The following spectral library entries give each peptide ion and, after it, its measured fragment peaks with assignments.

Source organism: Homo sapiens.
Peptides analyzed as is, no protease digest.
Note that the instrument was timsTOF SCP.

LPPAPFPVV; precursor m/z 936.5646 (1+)
211.149 → 3.4 "b2+", 245.130 → 3.1 "int(PF)", 286.208 → 3.1, 307.150 → 2.2, 314.209 → 34.7 "y3+", 351.240 → 2.3 "a4+", 363.201 → 4.0 "int(PPAP)", 368.205 → 2.3, 369.210 → 4.0, 371.182 → 2.8
379.235 → 10.3 "b4+", 382.237 → 2.6, 385.219 → 3.6, 438.205 → 2.2, 441.250 → 7.0 "int(PFPV)", 443.028 → 2.9, 448.255 → 2.8, 450.266 → 3.0, 461.279 → 4.5 "y4+", 475.304 → 2.9
476.287 → 6.4 "b5+", 481.320 → 2.1, 482.138 → 2.4, 482.277 → 6.1, 491.229 → 2.2, 508.270 → 4.3, 510.275 → 11.0 "int(PPAPF)", 520.191 → 3.2, 522.083 → 2.2, 534.274 → 8.7
540.324 → 2.8, 552.172 → 2.5, 558.328 → 63.7 "y5+", 565.249 → 2.4, 577.270 → 2.2, 580.282 → 2.3, 595.363 → 13.6 "a6+", 601.136 → 2.9, 607.326 → 2.6 "int(PPAPFP)", 614.356 → 2.1
623.355 → 34.8 "b6+", 625.365 → 3.8, 628.357 → 3.1, 631.387 → 2.2, 659.321 → 2.8, 679.404 → 2.9, 706.400 → 5.7, 726.418 → 24.3 "y7+", 736.331 → 3.0, 754.411 → 2.6
760.406 → 2.8, 772.456 → 2.6, 796.488 → 2.7, 804.404 → 2.5, 815.453 → 3.4, 819.490 → 11.0 "b8+", 823.470 → 100.0 "y8+", 847.455 → 6.6, 850.466 → 2.4, 906.569 → 2.5
917.421 → 4.7, 918.548 → 8.4 "p-H2O+", 920.493 → 12.2, 938.553 → 27.0
Match probability: 99%

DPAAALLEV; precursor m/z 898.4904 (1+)
249.113 → 4.8, 284.125 → 9.6 "b3+", 341.256 → 4.4, 343.136 → 5.7, 353.190 → 6.8, 355.161 → 31.7 "b4+", 369.146 → 5.7, 385.280 → 4.6, 398.207 → 5.1 "a5+", 424.248 → 20.1
426.201 → 64.0 "b5+", 456.285 → 7.0, 481.303 → 4.5, 494.262 → 7.6, 495.341 → 4.6, 499.296 → 4.1, 510.218 → 5.5, 511.292 → 19.0 "a6+", 514.189 → 4.2, 530.209 → 5.2
536.202 → 3.9, 539.283 → 100.0 "b6+", 544.341 → 12.0 "y5+", 547.270 → 8.3, 557.233 → 4.9, 558.202 → 11.9, 570.342 → 5.8, 583.246 → 3.9, 597.292 → 8.7, 600.250 → 7.3
607.345 → 4.5, 609.339 → 4.0, 612.358 → 4.3, 617.336 → 4.2, 622.327 → 5.5, 629.330 → 7.9, 637.229 → 4.7, 642.284 → 4.2, 652.366 → 68.1 "b7+", 668.338 → 8.9
696.333 → 4.3, 710.370 → 5.9, 740.352 → 6.5, 743.392 → 4.8, 753.436 → 6.5, 763.404 → 5.7 "b8-H2O+", 768.347 → 8.5, 769.509 → 4.4, 774.467 → 4.2, 779.501 → 4.1
780.459 → 8.0, 781.408 → 27.7 "b8+", 806.460 → 4.3, 820.480 → 5.2, 824.352 → 4.5, 831.325 → 4.0, 838.463 → 5.8, 862.445 → 6.6, 869.523 → 4.6, 879.419 → 8.4
880.545 → 13.7, 881.278 → 4.8, 882.409 → 9.9, 900.466 → 33.3
Match probability: 95%
Other candidates: PQEALLEV [5%]

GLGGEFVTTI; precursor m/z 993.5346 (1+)
284.173 → 6.2, 334.200 → 10.4 "y3+", 357.175 → 9.9 "int(LGGE)", 359.193 → 6.5, 363.165 → 5.0, 368.194 → 5.6, 391.162 → 10.8 "int(GGEF)", 402.181 → 5.5, 414.198 → 27.5 "b5+", 427.200 → 4.8
431.224 → 7.2, 433.218 → 5.3, 445.210 → 10.9, 448.187 → 4.7, 449.189 → 8.5, 459.235 → 5.5, 462.238 → 14.5, 468.243 → 5.2, 469.250 → 7.1, 487.243 → 5.0
490.228 → 8.5, 492.229 → 4.0, 497.250 → 10.3, 513.274 → 7.1, 515.262 → 11.4, 516.245 → 6.2, 518.290 → 4.6, 526.233 → 5.4, 528.268 → 6.1, 533.271 → 29.2 "a6+"
543.258 → 14.8 "b6-H2O+", 547.257 → 12.2, 551.293 → 3.9, 558.290 → 16.8, 561.267 → 42.2 "b6+", 563.322 → 12.5, 576.320 → 5.0, 580.332 → 14.6 "y5+", 587.327 → 8.7, 599.286 → 5.5
614.324 → 6.6, 615.317 → 21.6, 617.291 → 12.9, 632.343 → 38.5 "a7+", 642.327 → 18.3 "b7-H2O+", 644.309 → 12.3, 648.300 → 8.4, 659.347 → 5.0, 660.335 → 100.0 "b7+", 733.384 → 8.4 "a8+"
743.378 → 25.6 "b8-H2O+", 744.349 → 6.0, 749.337 → 5.1, 761.385 → 37.2 "b8+", 763.368 → 15.1, 767.403 → 4.4, 826.415 → 13.5, 844.427 → 9.3 "b9-H2O+", 862.434 → 17.6 "b9+", 957.506 → 8.6
959.522 → 4.3, 966.571 → 5.2, 975.529 → 13.0 "p-H2O+", 995.529 → 4.2
Match probability: 99%